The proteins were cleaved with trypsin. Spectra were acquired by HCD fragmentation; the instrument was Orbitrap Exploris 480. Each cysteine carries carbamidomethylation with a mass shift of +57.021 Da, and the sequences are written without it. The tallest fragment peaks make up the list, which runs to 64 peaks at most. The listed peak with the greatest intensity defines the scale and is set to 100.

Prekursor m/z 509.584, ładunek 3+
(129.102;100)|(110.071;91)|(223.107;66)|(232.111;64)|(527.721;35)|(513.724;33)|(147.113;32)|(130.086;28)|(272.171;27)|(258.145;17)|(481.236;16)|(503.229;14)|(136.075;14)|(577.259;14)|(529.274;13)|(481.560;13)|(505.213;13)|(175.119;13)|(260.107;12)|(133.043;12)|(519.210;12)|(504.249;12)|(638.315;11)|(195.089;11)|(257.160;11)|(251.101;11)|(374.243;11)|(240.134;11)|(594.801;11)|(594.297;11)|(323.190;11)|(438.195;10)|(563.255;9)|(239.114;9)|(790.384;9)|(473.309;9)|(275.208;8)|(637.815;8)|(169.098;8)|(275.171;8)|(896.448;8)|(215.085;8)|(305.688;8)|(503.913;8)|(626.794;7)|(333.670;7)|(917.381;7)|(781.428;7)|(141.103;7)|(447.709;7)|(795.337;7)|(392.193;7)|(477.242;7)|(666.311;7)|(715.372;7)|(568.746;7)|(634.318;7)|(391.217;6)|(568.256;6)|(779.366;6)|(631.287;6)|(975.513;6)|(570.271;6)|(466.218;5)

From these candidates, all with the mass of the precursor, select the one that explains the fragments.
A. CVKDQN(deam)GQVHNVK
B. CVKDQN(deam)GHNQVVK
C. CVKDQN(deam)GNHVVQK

Answer: C, CVKDQN(deam)GNHVVQK. Count of matched b and y ions: 9 for A, 11 for B and 17 for C.

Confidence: confident
Fragment matches: H immonium 110.071; y1-H2O 129.102; y1-NH3 130.086; a1 133.043; y1 147.113; a2 232.111; y2-H2O 257.160; y2-NH3 258.145; b2 260.107; y2 275.171; y5^2 305.688; y3 374.243; y7^2 391.217; y4 473.309; b4 503.229; p-NH3^3 503.913; y9-NH3^2 504.249; b9-NH3^2 519.210; b9^2 527.721; b10-H2O^2 568.256; b10-NH3^2 568.746; y10^2 570.271; b10^2 577.259; b11^2 626.794; b5 631.287; y11^2 634.318; y7 781.428; y8 896.448; b8 917.381